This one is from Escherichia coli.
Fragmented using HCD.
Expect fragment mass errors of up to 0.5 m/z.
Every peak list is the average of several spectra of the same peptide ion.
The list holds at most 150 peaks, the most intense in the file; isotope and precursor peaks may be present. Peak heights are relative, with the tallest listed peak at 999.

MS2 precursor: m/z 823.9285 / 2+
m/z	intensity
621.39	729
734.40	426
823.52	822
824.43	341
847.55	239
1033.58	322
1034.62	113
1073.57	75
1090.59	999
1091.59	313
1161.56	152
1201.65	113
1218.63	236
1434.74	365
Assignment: LVESQGGEIIFNGQR
Probability: 99%
Calculated mass: 1645.8424 Da
Intensity explained: 75%
Protein's organism: Escherichia coli
Order not fixed by the main ion series: L1-V2, E3-S4, G7-E8, F11-R15
Assignments:
y5 621.39
y6 734.40
y7 847.55
y9 1033.58
y10 1090.59
y11 1218.63
y13 1434.74
y10-NH3 1073.57
y11-NH3 1201.65
y9 M+1 1034.62
y10 M+1 1091.59